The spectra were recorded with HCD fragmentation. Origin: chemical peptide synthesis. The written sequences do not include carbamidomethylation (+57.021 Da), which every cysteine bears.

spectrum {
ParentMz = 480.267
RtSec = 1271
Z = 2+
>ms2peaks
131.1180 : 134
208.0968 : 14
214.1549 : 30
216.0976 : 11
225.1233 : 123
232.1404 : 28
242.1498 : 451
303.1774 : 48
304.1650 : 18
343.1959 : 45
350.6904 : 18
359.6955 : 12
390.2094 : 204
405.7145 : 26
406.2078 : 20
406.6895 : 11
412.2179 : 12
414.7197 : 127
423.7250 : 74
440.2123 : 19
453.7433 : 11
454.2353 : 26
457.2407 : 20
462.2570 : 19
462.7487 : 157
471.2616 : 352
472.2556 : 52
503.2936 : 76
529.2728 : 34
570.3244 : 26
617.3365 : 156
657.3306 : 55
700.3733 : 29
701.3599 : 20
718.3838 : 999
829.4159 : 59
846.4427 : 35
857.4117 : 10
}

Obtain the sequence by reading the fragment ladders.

Precursor m/z = 480.267, charge = 2+, neutral mass = 958.519 Da.

y ladder (C-terminus first), start = water + proton (19.018):
y2 232.1404: +213.1226 = perhaps G + R, or N + V (order unknown)
y3 303.1774: +71.0370 = A
y4 390.2094: +87.0320 = S
y5 503.2936: +113.0842 = L/I
y6 617.3365: +114.0429 = N
y7 718.3838: +101.0473 = T
y8 846.4427: +128.0589 = Q
The gap from the last y ion to the whole peptide (MH+) is 113.08, which corresponds to L/I

Beginning at a proton (1.007), read the b ions from the N-terminus:
b2 242.1498: +241.1425 = perhaps L/I + Q (order unknown)
b3 343.1959: +101.0461 = T
b4 457.2407: +114.0448 = N
b5 570.3244: +113.0837 = L/I

Together the steps give LQTNLSA{213.1226}, with each open stretch written as its mass. Leu and Ile weigh the same, so both are written L.

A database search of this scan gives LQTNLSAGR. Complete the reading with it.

213.1226 = GR (calculated 213.123)
Total: 958.520 Da calculated, 958.519 Da from the precursor.

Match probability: 0.99
Explained peaks: y2 at 232.1404 | y3 at 303.1774 | y4 at 390.2094 | y5 at 503.2936 | y6 at 617.3365 | y7 at 718.3838 | y7^2 at 359.6955 | y8 at 846.4427 | y8^2 at 423.7250 | b2 at 242.1498 | b3 at 343.1959 | b4 at 457.2407 | b5 at 570.3244 | y7-18 at 700.3733 | y7-17 at 701.3599 | y7-18^2 at 350.6904 | y8-17 at 829.4159 | y8-18^2 at 414.7197 | b2-17 at 225.1233 | b4-17 at 440.2123 | a2 at 214.1549 | p-18^2 at 471.2616 | internal TN at 216.0976